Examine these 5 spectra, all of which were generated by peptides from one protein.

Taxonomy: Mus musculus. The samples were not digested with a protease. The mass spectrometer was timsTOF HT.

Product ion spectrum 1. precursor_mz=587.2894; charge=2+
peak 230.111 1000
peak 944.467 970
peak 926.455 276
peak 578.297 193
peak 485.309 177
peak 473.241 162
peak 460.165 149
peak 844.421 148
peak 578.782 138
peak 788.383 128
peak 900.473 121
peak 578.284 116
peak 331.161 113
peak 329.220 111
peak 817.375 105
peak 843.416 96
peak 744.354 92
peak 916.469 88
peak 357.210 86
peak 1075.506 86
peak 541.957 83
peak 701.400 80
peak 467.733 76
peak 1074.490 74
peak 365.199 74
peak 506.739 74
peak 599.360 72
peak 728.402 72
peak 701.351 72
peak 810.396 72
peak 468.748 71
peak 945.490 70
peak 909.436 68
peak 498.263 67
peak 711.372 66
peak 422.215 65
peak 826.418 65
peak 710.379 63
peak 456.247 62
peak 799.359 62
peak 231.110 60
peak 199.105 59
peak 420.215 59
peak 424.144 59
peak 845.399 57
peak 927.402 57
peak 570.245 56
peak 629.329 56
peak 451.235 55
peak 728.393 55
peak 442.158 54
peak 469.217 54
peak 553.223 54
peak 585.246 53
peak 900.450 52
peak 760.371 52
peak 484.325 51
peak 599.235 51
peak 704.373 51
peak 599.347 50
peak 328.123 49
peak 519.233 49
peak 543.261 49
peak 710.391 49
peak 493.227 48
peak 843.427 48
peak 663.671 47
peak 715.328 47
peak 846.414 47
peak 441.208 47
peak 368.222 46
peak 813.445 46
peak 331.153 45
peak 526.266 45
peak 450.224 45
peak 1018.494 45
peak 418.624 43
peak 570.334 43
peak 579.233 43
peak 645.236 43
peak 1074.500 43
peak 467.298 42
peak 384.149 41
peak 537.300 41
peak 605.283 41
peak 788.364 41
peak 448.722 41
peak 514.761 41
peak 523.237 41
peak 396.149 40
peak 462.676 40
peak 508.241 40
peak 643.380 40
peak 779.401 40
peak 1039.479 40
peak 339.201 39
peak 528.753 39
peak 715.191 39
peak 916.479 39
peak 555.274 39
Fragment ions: 230.111 -> y2 +PN | 331.161 -> y3 +T | 817.375 -> y7 | 1074.500 -> y10 +GSL | 357.210 -> b4 | 485.309 -> b5 +K | 599.347 -> b6 +N | 728.393 -> b7 +E | 843.416 -> b8 +D | 422.215 -> b8^2 | 944.467 -> b9 +T | 799.359 -> y7-H2O | 528.753 -> y10-H2O^2 | 339.201 -> b4-H2O | 467.298 -> b5-H2O | 710.379 -> b7-H2O | 711.372 -> b7-NH3 | 926.455 -> b9-H2O | 329.220 -> a4 | 916.469 -> a9 | 578.284 -> precursor-H2O^2 | 578.782 -> precursor-NH3^2 | 460.165 -> int NEDT
Hits:
#1 VGSLKNEDTPN (very high)

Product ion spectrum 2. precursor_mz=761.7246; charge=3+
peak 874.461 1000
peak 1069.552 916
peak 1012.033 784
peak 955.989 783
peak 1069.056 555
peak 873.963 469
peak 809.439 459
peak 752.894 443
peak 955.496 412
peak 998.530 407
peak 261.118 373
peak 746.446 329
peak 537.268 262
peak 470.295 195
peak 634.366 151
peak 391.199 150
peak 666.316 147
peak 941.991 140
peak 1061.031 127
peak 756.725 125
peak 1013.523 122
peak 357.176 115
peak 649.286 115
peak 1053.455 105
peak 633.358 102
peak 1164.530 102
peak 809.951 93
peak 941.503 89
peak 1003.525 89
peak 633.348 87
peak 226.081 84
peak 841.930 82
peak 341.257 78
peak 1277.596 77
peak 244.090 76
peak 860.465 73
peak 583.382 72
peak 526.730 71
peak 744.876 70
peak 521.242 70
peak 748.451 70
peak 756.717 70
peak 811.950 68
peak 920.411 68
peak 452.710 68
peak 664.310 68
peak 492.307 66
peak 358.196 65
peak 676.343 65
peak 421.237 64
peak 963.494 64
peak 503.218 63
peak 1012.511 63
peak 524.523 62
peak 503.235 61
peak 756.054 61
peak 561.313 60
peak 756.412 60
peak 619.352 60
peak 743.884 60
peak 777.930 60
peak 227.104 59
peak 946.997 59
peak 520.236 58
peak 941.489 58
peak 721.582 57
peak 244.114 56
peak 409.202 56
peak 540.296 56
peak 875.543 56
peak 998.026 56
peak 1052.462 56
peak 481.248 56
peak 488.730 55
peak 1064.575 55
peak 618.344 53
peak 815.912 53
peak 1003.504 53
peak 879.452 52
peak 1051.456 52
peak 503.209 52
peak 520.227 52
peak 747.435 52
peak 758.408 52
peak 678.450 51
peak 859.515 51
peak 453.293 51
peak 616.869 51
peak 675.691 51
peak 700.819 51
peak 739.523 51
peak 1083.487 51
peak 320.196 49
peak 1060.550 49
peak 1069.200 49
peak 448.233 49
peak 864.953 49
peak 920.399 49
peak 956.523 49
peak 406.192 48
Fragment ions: 261.118 -> y2 +NQ | 537.268 -> y4 +YL | 666.316 -> y5 +E | 616.869 -> y10^2 | 448.233 -> b3 +RQY | 561.313 -> b4 +L | 676.343 -> b5 +D | 920.411 -> b7 +ED | 1051.456 -> b8 +M | 1164.530 -> b9 +L | 752.894 -> b12^2 +LKV | 809.439 -> b13^2 +L | 873.963 -> b14^2 +E | 955.496 -> b15^2 +Y | 1012.033 -> b16^2 +L | 1069.056 -> b17^2 +N | 244.090 -> y2-NH3 | 357.176 -> y3-NH3 | 520.236 -> y4-NH3 | 649.286 -> y5-NH3 | 860.465 -> y7-H2O | 743.884 -> b12-H2O^2 | 864.953 -> b14-H2O^2 | 1003.525 -> b16-NH3^2 | 1060.550 -> b17-NH3^2 | 756.054 -> precursor-NH3^3 | 341.257 -> int LKV | 391.199 -> int YLN | 470.295 -> int KVLE | 955.989 -> b15^2 isotope | 1052.462 -> b8 isotope | 1069.552 -> b17^2 isotope
Hits:
#1 RQYLDEDMLLKVLEYLNQ (very high)

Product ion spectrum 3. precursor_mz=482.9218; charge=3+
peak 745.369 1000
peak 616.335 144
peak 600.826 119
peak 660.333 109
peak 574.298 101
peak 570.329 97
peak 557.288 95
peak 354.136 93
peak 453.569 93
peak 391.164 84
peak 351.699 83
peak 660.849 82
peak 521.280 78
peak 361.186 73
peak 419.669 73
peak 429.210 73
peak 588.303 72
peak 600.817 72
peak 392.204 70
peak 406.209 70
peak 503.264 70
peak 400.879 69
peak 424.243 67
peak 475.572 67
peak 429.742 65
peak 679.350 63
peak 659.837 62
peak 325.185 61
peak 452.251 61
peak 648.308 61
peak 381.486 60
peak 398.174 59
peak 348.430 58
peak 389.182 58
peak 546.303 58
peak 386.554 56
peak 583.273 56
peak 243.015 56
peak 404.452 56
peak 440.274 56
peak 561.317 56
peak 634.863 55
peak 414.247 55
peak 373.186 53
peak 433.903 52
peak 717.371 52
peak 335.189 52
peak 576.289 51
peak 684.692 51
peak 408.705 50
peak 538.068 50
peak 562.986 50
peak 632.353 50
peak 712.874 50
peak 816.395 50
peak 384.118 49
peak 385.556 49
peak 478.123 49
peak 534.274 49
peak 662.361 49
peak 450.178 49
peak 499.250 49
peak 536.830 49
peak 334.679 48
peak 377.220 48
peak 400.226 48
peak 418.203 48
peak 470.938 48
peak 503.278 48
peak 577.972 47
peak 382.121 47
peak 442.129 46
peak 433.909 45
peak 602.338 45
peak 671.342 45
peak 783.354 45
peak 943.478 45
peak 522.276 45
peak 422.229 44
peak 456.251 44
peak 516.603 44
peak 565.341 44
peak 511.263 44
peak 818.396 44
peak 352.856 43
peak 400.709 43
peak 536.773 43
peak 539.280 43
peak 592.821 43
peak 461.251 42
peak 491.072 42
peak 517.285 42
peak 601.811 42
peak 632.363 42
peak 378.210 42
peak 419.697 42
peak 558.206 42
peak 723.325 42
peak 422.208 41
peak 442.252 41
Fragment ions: 648.308 -> y6 | 745.369 -> y7 +P | 373.186 -> y7^2 | 816.395 -> y8 +A | 408.705 -> y8^2 | 521.280 -> y10^2 +PK | 659.837 -> y13^2 +GGY | 406.209 -> b4 | 503.264 -> b5 +P | 351.699 -> b7^2 +KA | 400.226 -> b8^2 +P | 600.817 -> b12^2 | 389.182 -> b4-NH3 | 378.210 -> a4
Hits:
#1 KGGYPKAPGRGMVE (very high)

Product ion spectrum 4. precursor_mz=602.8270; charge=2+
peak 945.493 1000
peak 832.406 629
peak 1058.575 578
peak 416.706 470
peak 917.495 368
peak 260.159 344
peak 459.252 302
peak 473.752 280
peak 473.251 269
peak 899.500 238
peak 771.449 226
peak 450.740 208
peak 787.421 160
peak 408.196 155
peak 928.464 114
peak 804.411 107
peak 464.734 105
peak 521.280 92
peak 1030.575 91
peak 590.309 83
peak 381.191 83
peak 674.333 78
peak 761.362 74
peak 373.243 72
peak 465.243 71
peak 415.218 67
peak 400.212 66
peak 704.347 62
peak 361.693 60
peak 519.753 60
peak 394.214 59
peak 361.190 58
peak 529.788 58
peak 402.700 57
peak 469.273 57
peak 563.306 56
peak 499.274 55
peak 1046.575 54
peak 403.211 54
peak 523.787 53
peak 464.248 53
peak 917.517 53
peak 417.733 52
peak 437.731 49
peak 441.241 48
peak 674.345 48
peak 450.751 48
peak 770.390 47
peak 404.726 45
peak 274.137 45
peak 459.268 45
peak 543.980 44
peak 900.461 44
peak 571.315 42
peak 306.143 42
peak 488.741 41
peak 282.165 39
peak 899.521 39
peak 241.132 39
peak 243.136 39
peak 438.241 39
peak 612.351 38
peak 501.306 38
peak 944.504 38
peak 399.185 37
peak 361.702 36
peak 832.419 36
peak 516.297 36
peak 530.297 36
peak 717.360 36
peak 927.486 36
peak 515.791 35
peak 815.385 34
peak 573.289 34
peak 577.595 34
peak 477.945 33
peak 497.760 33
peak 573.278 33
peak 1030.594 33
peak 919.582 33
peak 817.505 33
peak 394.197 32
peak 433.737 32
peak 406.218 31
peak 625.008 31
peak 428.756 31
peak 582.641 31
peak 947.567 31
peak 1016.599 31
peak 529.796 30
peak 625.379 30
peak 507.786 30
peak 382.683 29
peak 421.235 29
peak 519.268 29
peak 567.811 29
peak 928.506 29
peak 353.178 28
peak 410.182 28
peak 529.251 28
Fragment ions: 260.159 -> y2 +LQ | 373.243 -> y3 +L | 501.306 -> y4 +Q | 771.449 -> y6 +RN | 899.500 -> y7 +Q | 1046.575 -> y8 +F | 523.787 -> y8^2 | 306.143 -> b3 +ASF | 590.309 -> b5 +QR | 704.347 -> b6 +N | 832.406 -> b7 +Q | 416.706 -> b7^2 | 945.493 -> b8 +L | 473.251 -> b8^2 | 1058.575 -> b9 +L | 529.788 -> b9^2 | 243.136 -> y2-NH3 | 573.278 -> b5-NH3 | 815.385 -> b7-NH3 | 408.196 -> b7-NH3^2 | 927.486 -> b8-H2O | 928.464 -> b8-NH3 | 464.248 -> b8-H2O^2 | 464.734 -> b8-NH3^2 | 521.280 -> b9-NH3^2 | 804.411 -> a7 | 917.495 -> a8 | 1030.575 -> a9 | 519.268 -> int SFQR | 473.752 -> b8^2 isotope
Hits:
#1 ASFQRNQLLQ (very high)

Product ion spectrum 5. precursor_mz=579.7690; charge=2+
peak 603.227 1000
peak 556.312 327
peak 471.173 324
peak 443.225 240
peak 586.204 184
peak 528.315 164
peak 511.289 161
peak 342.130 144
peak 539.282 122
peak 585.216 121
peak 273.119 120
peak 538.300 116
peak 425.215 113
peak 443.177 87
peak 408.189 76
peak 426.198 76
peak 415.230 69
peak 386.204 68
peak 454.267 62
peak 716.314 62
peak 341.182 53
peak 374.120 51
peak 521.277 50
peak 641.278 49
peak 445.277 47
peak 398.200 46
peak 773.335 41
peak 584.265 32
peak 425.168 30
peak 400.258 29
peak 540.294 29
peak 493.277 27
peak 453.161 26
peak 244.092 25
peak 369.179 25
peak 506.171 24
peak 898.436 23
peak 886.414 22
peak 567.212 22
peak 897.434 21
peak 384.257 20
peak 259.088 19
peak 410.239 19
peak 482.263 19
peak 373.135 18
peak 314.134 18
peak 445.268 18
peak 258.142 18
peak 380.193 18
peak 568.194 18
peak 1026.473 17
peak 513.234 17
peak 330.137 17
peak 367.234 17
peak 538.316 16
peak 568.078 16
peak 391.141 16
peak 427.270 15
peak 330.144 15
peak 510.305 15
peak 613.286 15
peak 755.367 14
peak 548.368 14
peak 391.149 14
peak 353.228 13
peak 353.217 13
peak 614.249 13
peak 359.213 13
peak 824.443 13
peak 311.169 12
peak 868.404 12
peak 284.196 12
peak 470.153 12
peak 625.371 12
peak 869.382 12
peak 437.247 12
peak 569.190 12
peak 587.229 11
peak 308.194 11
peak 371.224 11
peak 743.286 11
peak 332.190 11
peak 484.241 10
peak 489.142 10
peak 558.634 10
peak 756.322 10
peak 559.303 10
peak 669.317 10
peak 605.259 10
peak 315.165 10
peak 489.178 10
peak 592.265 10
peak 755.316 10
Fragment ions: 391.149 -> y3 +EEN | 506.171 -> y4 +D | 603.227 -> y5 +P | 716.314 -> y6 +L | 773.335 -> y7 +G | 886.414 -> y8 +L | 273.119 -> b3 +SGQ | 386.204 -> b4 +L | 443.225 -> b5 +G | 556.312 -> b6 +L | 897.434 -> b9 +PDE | 1026.473 -> b10 +E | 244.092 -> y2-H2O | 373.135 -> y3-H2O | 374.120 -> y3-NH3 | 489.142 -> y4-NH3 | 585.216 -> y5-H2O | 586.204 -> y5-NH3 | 755.316 -> y7-H2O | 868.404 -> y8-H2O | 869.382 -> y8-NH3 | 369.179 -> b4-NH3 | 425.215 -> b5-H2O | 426.198 -> b5-NH3 | 538.300 -> b6-H2O | 539.282 -> b6-NH3 | 415.230 -> a5 | 528.315 -> a6 | 284.196 -> int LGL | 342.130 -> int PDE | 471.173 -> int PDEE | 898.436 -> b9 isotope
Hits:
#1 SGQLGLPDEEN (very high)

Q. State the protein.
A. Secretogranin-2 (Scg2, Q03517).

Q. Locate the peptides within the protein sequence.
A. ASFQRNQLLQ (28-37), SGQLGLPDEEN (287-297), KGGYPKAPGRGMVE (414-427), VGSLKNEDTPN (571-581), RQYLDEDMLLKVLEYLNQ (582-599).

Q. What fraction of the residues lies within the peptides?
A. Coverage 10% (64/617 residues).